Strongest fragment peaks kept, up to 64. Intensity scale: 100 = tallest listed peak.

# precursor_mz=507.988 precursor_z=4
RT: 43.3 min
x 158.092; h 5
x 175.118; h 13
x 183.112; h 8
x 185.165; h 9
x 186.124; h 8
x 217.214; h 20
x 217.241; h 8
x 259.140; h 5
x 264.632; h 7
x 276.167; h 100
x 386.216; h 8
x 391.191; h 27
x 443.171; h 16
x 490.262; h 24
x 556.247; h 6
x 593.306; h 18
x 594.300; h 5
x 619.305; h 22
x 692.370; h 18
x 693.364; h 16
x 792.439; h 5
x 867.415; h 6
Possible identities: {"SM(+15.99)HALEEGKYTFEVDTR": "high, 99%"}
PTMs: oxidation on M2; Formula: C87H133N23O31S; Bonds covered: 8 of 16; Protein match: Large ribosomal subunit protein uL23 (rplW, A0AAX1K133); Protein's organism: Streptococcus mutans; Precursor neutral mass: 2027.923 Da
Explained peaks: y1-17 158.092 | y1 175.118 | GK internal 186.124 | y2-17 259.140 | y2 276.167 | y3 391.191 | b4 443.171 | y4 490.262 | b5 556.247 | y5 619.305 | y7 867.415

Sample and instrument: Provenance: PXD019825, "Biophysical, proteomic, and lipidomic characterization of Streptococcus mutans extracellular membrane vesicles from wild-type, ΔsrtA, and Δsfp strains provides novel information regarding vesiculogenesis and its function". The biological source of the sample is Streptococcus mutans serotype C. Conditions of this sample: material: cytoplasmic membrane; medium: Terleckyj defined medium; genotype: srtA deletion. The digestion used trypsin. What were the spectra measured on? Q Exactive HF.